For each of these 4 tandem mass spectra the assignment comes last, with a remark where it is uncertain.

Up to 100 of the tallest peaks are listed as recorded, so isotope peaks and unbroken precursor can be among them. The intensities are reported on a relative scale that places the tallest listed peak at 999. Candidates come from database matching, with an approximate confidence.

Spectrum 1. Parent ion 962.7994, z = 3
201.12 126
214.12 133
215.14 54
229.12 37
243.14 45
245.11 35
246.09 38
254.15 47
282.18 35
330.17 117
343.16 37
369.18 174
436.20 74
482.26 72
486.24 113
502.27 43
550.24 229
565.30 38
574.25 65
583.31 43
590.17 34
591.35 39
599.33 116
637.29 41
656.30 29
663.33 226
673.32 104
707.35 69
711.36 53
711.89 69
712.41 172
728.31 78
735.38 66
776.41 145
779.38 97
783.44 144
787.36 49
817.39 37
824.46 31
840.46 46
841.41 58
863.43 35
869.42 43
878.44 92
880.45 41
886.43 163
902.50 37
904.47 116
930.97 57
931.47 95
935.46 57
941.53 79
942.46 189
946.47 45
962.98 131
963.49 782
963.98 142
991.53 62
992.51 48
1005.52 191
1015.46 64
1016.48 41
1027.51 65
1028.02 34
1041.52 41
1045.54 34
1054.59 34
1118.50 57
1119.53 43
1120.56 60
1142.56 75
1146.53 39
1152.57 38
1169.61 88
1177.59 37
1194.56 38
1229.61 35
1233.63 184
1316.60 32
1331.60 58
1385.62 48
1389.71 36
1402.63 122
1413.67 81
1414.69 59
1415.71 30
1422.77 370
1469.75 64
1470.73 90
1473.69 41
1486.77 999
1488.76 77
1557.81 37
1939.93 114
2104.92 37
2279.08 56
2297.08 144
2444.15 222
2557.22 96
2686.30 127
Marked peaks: 863.43 y7, 991.53 y8, 1939.93 y16, 2297.08 y19, 2444.15 y20, 2557.22 y21, 2686.30 y22, 201.12 b2, 330.17 b3, 817.39 b14^2+, 2279.08 y19-18
Best match: SLELFN[Deamidated]EIAEDKENFDKFYTAFSK [0.20] or SLELFNEIAEDKEN[Deamidated]FDKFYTAFSK [0.10] or SLELFNEIAEDKENFDKFYTAFSK isolated at M+1 [0.10]

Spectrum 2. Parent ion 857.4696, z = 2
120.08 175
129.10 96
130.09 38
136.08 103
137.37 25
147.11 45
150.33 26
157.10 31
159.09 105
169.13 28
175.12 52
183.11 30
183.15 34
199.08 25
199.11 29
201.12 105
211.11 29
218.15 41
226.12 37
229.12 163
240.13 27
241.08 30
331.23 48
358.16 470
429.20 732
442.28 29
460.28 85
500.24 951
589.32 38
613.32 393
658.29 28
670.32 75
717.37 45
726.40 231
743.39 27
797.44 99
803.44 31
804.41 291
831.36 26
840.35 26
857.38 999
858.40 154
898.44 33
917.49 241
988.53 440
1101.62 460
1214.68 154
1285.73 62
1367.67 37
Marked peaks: 147.11 y1, 218.15 y2, 331.23 y3, 460.28 y4, 589.32 y5, 717.37 y6, 804.41 y7, 917.49 y8, 988.53 y9, 1101.62 y10, 1214.68 y11, 1285.73 y12, 229.12 b2, 358.16 b3, 429.20 b4, 500.24 b5, 613.32 b6, 726.40 b7, 797.44 b8, 129.10 y1-18, 130.09 y1-17, 211.11 b2-18, 201.12 a2
Best match: [Formyl]-TVEAAILALSQEELAK [0.90]
Modified residues: formylation on the N-terminus | Formula: C75H128N18O27 | Cleavages seen: 14 of 15 | Species: Sordaria macrospora

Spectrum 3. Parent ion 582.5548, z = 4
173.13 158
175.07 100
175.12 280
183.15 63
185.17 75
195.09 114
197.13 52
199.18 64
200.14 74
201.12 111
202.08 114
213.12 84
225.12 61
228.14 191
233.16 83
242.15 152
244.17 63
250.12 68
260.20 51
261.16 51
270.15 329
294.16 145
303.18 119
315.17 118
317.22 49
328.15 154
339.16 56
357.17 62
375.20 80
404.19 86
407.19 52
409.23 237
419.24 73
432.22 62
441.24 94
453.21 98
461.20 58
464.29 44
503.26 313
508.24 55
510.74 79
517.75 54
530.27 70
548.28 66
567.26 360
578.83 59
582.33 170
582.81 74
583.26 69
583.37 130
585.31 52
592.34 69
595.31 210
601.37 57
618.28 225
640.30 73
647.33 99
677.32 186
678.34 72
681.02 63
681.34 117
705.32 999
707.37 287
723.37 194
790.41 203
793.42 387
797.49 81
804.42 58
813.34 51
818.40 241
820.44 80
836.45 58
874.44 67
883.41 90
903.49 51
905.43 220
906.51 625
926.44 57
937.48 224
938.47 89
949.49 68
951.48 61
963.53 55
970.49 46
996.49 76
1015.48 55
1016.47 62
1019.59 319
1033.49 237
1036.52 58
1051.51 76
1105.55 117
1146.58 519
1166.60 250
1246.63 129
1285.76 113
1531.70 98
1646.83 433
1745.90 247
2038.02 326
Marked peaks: 175.12 y1, 404.19 y3, 793.42 y6, 906.51 y7, 1019.59 y8, 578.83 y9^2+, 1646.83 y14, 1745.90 y15, 970.49 y17^2+, 647.33 y17^3+, 175.07 b2, 270.15 b3-18, 294.16 internal-VGH
Best match: SSIVGHVGDGNFHILLLYNDR isolated at M+1 [0.99]
Modified residues: none | Formula: C104H160N30O31 | Cleavages seen: 10 of 20 | Species: Sordaria macrospora

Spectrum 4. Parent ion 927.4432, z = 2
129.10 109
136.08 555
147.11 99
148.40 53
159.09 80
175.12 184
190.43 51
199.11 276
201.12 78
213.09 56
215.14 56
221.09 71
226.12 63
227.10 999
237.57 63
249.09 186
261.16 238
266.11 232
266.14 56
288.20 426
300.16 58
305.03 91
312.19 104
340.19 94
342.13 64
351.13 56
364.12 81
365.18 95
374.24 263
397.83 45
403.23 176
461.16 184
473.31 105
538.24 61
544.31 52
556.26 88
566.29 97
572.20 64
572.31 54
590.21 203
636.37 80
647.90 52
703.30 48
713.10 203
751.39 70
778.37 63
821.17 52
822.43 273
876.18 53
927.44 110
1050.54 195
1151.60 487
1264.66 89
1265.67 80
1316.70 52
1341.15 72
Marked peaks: 147.11 y1, 261.16 y2, 374.24 y3, 473.31 y4, 636.37 y5, 751.39 y6, 822.43 y7, 1050.54 y9, 1151.60 y10, 1264.66 y11, 249.09 b2, 364.12 b3, 461.16 b4, 590.21 b5, 703.30 b6, 129.10 y1-18, 572.20 b5-18, 221.09 a2, 927.44 precursor^2+, 199.11 internal-PE-28, 213.09 internal-DP, 215.14 internal-IT, 227.10 internal-PE, 300.16 internal-DIA, 340.19 internal-PEI, 342.13 internal-DPE, 556.26 internal-PEITD, 136.08 imm(Y)
Best match: [Formyl]-GYDPEITDIADYVLNK [0.85]
Modified residues: formylation on the N-terminus | Formula: C83H124N18O30 | Cleavages seen: 13 of 15 | Species: Sordaria macrospora

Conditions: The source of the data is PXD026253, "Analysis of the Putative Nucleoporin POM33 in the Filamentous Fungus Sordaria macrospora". Sample source (organism): Sordaria macrospora. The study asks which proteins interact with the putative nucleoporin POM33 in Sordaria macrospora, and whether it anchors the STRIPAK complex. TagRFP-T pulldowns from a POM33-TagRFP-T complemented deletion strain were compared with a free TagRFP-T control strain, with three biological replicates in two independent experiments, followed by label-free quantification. Protein cleavage by trypsin. Mass spectrometer used: Q Exactive HF. Note that fragments of known charge are reported as if singly charged.